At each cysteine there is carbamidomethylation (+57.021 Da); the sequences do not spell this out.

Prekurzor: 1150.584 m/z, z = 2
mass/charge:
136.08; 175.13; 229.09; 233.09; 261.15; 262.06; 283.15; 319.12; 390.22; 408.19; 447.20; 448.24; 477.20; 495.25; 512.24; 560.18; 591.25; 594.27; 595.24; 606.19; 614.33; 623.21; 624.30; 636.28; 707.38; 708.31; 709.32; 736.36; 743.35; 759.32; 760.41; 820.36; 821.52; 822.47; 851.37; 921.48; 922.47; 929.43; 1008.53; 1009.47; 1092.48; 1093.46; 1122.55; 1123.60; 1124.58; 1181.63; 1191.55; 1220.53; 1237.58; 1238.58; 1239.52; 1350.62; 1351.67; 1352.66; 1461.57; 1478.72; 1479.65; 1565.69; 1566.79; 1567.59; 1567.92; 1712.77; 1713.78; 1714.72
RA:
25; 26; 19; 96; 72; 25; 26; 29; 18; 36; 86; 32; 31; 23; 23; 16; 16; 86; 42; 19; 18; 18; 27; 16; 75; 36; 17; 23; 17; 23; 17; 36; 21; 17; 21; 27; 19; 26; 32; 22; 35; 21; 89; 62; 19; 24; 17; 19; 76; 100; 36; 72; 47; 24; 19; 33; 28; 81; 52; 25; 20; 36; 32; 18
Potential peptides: {"LDVPYFSQLDNSTLLFGAGSR": "99%"}
Molecular formula: C104H158N26O33; Theoretical neutral mass: 2299.1485 Da; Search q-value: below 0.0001; Organism: Trichodesmium erythraeum
Annotation: 175.13 (y1 +R); 319.12 (y3 +GS); 390.22 (y4 +A); 447.20 (y5 +G); 594.27 (y6 +F); 707.38 (y7 +L); 820.36 (y8 +L); 921.48 (y9 +T); 1008.53 (y10 +S); 1122.55 (y11 +N); 1237.58 (y12 +D); 1350.62 (y13 +L); 1478.72 (y14 +Q); 1565.69 (y15 +S); 1712.77 (y16 +F); 229.09 (b2 +LD); 1220.53 (y12-NH3); 929.43 (y17-H2O²⁺); 560.18 (a5); 136.08 (Imm-Y); 448.24 (y5+i); 595.24 (y6+i); 708.31 (y7+i); 821.52 (y8+i); 1009.47 (y10+i); 1123.60 (y11+i); 1351.67 (y13+i); 1479.65 (y14+i); 1566.79 (y15+i); 1713.78 (y16+i)

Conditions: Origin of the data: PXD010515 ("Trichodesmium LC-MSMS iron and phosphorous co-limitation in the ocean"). The biological source of the sample is Trichodesmium erythraeum IMS101. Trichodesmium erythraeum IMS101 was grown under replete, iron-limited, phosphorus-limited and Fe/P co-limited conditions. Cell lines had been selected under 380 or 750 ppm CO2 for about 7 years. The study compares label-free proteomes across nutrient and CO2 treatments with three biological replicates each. Sample details: strain: IMS101. Proteolysis was carried out with trypsin. Data were collected on Orbitrap Fusion. Fragments were measured at unit resolution, so match them within 0.5 m/z.